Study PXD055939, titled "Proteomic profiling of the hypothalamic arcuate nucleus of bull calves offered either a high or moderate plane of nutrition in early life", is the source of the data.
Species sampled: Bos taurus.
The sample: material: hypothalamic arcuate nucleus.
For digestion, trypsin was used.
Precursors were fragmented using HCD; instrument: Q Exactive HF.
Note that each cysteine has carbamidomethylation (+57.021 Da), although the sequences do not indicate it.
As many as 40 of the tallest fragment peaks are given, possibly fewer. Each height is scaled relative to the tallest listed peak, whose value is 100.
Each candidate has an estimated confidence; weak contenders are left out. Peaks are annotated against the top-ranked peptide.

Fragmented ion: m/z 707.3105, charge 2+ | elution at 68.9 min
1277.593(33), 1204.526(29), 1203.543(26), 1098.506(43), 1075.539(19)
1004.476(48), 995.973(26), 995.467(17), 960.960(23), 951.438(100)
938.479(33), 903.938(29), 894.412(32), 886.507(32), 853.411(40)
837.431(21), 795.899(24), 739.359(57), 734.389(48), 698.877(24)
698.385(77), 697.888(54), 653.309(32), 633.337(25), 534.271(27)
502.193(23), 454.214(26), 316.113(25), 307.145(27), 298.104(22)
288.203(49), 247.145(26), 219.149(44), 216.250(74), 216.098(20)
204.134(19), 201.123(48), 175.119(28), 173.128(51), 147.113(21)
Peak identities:
175.119 → y(1)
288.203 → y(2)
534.271 → y(4)
633.337 → y(5)
734.389 → y(6)
894.412 → y(7)
951.438 → y(8)
1098.506 → y(9)
316.113 → b(3)
298.104 → b(3)-18
502.193 → b(5)-18
First choice: EGEFGCTVMDLR (confident)
PTMs: only the fixed ones
Elemental formula: C58H92N16O21S2
Calculated monoisotopic mass: 1412.6064 Da
Error: +0.0 ppm
Share of listed intensity explained: 30%
Backbone bonds with an ion: 8 of 11
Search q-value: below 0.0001
Source protein: Plasma membrane calcium-transporting ATPase 4 (ATP2B4, D3K0R6)
Protein positions: 19-30
Organism: Bos taurus
Neutral mass: 1412.606 Da
Residues the ladder does not order: E1-E3, M9-D10
Probably mixed in: ISNTDISISDHTALAQFCK, charge 3, m/z 707.68; its peaks: y(1) 147.113, b(2) 201.123, y(2) 307.145, y(3) 454.214, y(5) 653.309, y(7) 837.431, y(8) 938.479, y(9) 1075.539, y(11) 1277.593